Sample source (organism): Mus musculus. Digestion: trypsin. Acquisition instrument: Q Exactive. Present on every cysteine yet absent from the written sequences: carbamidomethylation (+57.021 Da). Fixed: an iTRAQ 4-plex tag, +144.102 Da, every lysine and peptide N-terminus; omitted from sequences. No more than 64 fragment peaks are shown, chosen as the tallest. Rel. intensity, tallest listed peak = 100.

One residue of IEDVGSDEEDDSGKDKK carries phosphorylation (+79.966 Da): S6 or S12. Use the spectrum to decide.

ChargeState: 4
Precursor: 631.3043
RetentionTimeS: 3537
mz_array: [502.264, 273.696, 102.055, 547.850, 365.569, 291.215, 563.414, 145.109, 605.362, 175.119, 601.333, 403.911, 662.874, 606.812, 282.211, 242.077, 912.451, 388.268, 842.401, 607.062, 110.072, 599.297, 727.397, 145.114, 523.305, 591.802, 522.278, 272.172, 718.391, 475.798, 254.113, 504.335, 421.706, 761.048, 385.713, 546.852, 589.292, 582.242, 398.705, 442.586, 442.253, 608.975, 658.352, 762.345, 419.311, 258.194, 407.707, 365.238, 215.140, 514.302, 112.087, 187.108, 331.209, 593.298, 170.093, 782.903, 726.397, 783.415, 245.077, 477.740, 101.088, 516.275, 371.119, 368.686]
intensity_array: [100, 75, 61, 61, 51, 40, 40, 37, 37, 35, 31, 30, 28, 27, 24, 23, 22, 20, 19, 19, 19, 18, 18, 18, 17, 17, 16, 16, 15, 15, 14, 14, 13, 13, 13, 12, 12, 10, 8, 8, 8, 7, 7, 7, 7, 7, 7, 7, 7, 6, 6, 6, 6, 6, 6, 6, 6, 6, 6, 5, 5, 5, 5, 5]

With the modification on S6 there is a fit to y6(3+) at 365.569, y6(2+) at 547.850 and y7(2+) at 605.362; with it on S12 there is not. Position of the modification: S6. Written out: IEDVGS[+79.9663]DEEDDSGKDKK.

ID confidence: confident
Matched peaks:
mz,ion
291.22,y1
563.41,y2
282.21,y2(2+)
504.34,y5(2+)
547.85,y6(2+)
365.57,y6(3+)
605.36,y7(2+)
403.91,y7(3+)
662.87,y8(2+)
442.25,y8(3+)
727.40,y9(2+)
258.19,b1
502.26,b3
601.33,b4
658.35,b5
273.70,y2-17(2+)
331.21,y3-17(2+)
718.39,y9-18(2+)
782.90,y10-18(2+)
783.42,y10-17(2+)
912.45,y13-98(2+)
842.40,b7-98
606.81,precursor-98(4+)
245.08,int(ED)
102.06,immonium E
145.11,cleaved tag
442.59,y8(3+)+i
607.06,precursor-98(4+)+i